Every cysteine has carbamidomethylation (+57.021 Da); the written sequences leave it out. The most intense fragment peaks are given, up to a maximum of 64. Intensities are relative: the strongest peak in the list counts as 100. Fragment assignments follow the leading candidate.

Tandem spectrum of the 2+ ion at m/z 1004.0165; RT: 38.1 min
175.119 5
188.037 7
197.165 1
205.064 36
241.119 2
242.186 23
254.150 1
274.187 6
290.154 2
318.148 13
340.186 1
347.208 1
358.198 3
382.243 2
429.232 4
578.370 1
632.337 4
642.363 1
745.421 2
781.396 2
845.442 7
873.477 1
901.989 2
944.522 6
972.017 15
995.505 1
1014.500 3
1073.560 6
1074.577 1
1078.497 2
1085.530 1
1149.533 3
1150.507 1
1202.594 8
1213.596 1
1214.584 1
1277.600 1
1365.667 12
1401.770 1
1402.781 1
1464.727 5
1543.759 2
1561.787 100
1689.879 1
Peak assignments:
y1: 175.119
y2: 274.187
y6: 632.337
y7: 745.421
y8: 873.477
y9: 944.522
y10: 1073.560
y11: 1202.594
y12: 1365.667
y13: 1464.727
y14: 1561.787
y14++: 781.396
y15: 1689.879
y15++: 845.442
y16++: 901.989
b2: 205.064
b3: 318.148
b6: 642.363
y14-H2O: 1543.759
b3-CH4SO: 254.150
b4-CH4SO: 382.243
b6-CH4SO: 578.370
a3: 290.154
precursor-CH4SO++: 972.017
precursor-NH3++: 995.505
LK internal: 242.186
Match: GM[Oxidation]LKPVYEEAQLGTAEVR
Match probability: 0.99
Modifications: oxidation on M2; Molecular formula: C87H143N23O29S; Calculated monoisotopic mass: 2006.0143 Da; Mass error: +2.1 ppm; Matched intensity: 88%; Bond coverage: 13 of 17; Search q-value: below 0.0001; Protein match: Translation initiation factor IF-2 (infB, Q0RDS4); Neutral mass: 2006.018 Da

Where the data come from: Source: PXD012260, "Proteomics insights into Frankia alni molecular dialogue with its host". Sample source (organism): Frankia alni ACN14a. Sample details: strain: ACN14a. The digestion used trypsin. Run on Q Exactive.